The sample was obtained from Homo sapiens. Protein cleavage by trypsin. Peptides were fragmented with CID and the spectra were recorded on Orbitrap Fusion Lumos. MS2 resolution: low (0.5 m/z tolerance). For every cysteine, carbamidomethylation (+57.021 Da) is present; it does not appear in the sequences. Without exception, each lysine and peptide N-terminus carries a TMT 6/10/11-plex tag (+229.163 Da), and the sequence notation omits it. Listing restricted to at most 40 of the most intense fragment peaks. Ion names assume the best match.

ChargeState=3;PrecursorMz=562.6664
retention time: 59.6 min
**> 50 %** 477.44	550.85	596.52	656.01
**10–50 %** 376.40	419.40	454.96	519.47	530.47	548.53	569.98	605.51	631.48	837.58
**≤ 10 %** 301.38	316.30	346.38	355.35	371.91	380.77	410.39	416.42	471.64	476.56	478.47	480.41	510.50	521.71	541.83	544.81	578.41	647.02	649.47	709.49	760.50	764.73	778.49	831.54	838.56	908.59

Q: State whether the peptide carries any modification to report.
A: None to report.

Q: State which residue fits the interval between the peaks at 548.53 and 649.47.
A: The step is 100.94; threonine (T) has residue mass 101.05 and matches it.

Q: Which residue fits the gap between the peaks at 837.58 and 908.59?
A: Observed difference: 71.01. Matching residue: alanine (A). Residue mass: 71.04.

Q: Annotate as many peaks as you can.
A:
y1 +K	376.40
y2 +T	477.44
y3 +A	548.53
y4 +T	649.47
y5 +E	778.49
b1 +A	301.38
b5	709.49
b6 +Q	837.58
b6++	419.40
b7 +A	908.59
b7++	454.96
b8++ +E	519.47
b9++ +T	569.98
b10++ +A	605.51
b11++ +T	656.01
y3-H2O	530.47
y4-H2O	631.48
y5-H2O	760.50
y6-H2O	831.54
y6-H2O++	416.42
y7-H2O++	480.41
b4-H2O	578.41
b6-H2O++	410.39
b8-H2O++	510.50
b11-H2O++	647.02
y9++ or b4	596.52
y2 isotope	478.47
b6 isotope	838.56

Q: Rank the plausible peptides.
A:
1) APPTLQAETATK (prob. 99%)